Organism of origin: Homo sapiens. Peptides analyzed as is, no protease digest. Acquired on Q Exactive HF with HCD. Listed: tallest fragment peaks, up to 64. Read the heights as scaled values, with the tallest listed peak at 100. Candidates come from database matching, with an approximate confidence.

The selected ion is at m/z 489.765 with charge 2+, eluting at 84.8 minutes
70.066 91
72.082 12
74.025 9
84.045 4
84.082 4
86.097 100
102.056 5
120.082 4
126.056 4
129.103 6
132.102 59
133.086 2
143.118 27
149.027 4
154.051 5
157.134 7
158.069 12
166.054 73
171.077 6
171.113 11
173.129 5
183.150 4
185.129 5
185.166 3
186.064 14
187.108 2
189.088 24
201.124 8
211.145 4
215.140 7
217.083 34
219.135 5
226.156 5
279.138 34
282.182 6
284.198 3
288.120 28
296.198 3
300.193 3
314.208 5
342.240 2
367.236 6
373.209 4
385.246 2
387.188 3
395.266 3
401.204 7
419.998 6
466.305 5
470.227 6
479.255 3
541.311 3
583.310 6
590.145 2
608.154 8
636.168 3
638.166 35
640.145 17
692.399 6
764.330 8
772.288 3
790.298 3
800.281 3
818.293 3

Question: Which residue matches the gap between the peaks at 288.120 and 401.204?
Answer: That is a gap of 113.084, so it matches leucine or isoleucine (L/I) (residue mass 113.084).

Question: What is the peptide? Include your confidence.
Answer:
1. SEAIVTVIM(+15.99) (prob. 99%)

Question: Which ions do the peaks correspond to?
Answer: [(72.082, "immonium V"), (84.045, "immonium E-H2O"), (86.097, "immonium L/I"), (102.056, "immonium E"), (157.134, "internal-AI-CO"), (166.054, "y1"), (173.129, "internal-VT-CO"), (185.129, "internal-AI"), (189.088, "a2"), (201.124, "internal-VT"), (215.140, "y2-CH4SO"), (217.083, "b2"), (279.138, "y2"), (282.182, "internal-VTV-H2O"), (284.198, "internal-AIV"), (288.120, "b3"), (300.193, "internal-VTV"), (314.208, "y3-CH4SO"), (373.209, "a4"), (385.246, "internal-AIVT"), (401.204, "b4"), (479.255, "y4"), (583.310, "b6-H2O")]

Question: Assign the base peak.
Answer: Ion: immonium L/I. m/z: 86.097. Corresponds to the immonium ion of leucine or isoleucine.

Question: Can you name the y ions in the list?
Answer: y1, y2 and y4.